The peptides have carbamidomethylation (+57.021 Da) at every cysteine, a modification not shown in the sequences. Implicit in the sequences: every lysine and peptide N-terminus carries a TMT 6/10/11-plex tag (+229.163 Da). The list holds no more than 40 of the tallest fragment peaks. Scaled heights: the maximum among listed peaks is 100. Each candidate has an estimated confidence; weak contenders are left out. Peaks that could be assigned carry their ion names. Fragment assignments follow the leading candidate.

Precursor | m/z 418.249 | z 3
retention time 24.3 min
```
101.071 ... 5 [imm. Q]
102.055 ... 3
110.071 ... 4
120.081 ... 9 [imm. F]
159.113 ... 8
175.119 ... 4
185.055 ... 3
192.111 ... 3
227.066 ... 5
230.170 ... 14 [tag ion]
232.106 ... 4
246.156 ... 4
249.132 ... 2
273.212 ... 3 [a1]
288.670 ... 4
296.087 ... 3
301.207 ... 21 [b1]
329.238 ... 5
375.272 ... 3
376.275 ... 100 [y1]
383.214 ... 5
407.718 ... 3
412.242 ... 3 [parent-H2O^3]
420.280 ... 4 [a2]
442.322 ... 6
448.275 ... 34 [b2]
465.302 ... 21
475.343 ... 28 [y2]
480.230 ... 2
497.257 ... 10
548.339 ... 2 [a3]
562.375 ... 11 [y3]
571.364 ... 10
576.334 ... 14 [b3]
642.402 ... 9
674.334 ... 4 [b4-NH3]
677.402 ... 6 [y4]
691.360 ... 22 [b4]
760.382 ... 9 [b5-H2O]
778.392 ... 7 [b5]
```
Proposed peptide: AFQDSVK - 99%
Elemental formula: C51[13C]8H95N11[15N]2O16 | Calculated monoisotopic mass: 1251.7229 Da | Matched intensity: 72% | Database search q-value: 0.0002
Looks chimeric with: VIEALNHAR (3+), giving y1 175.119, y2 246.156, y3 383.214, b2 442.322, y4 497.257, b3 571.364, b4 642.402

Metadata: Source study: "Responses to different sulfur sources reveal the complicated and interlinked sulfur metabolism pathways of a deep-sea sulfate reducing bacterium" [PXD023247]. Species: Oceanidesulfovibrio marinus. Experimental condition: run type: fraction series; strain: CS1; material: cells. Proteolysis: trypsin. Spectra were acquired by HCD fragmentation; the instrument was Q Exactive Plus.